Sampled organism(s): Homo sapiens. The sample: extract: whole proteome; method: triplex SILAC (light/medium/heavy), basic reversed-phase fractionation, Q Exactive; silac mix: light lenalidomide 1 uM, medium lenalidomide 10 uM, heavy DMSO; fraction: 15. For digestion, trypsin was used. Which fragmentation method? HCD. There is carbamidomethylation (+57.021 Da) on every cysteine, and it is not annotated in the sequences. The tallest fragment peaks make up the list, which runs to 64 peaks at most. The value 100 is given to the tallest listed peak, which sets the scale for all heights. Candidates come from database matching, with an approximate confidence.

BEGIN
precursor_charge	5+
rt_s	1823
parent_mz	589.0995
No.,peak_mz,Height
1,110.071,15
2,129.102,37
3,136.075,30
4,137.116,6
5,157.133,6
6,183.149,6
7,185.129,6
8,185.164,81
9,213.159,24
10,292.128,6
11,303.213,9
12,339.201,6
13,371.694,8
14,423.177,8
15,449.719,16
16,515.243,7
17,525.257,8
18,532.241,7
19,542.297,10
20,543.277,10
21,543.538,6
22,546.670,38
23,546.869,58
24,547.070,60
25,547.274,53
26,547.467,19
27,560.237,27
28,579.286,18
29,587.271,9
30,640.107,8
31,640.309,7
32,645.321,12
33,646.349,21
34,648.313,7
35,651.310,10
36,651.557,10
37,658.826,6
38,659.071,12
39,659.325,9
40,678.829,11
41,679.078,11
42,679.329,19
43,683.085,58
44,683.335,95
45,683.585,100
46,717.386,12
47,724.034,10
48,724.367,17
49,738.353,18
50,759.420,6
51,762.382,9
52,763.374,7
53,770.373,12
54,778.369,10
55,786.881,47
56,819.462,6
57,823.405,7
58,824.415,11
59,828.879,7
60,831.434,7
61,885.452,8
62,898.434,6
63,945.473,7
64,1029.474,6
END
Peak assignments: 303.213 is y2 +RK; 547.274 is y4 +ED; 646.349 is y5 +V; 717.386 is y6 +A; 831.434 is y7 +N; 945.473 is y8 +N; 645.321 is y11(2+) +SEK; 738.353 is y13(2+) +AD; 786.881 is y14(2+) +P; 724.034 is y19(3+); 546.670 is y24(5+); 213.159 is b2 +VL; 129.102 is y1-18; 778.369 is y14-17(2+); 185.164 is a2; 339.201 is int(PIQ); 423.177 is int(PGMH); 560.237 is int(PGMHH); 110.071 is immonium H; 546.869 is y24(5+) M+1; 547.070 is y24(5+) M+2; 724.367 is y19(3+) M+1
Putative peptide: VLPGMHHPIQMKPADSEKNNAVEDRK
How sure: probable
Chemical formula: C125H205N39O39S2
Monoisotopic mass: 2940.4698 Da
Error: -3.0 ppm
Intensity explained: 48%
Backbone bonds with an ion: 11 of 25
Organism: Homo sapiens
Neutral mass: 2940.461 Da
Residues whose order the peaks leave open: V1-L2, P3-H7, P8-K12, A14-D15, S16-K18, E23-D24, R25-K26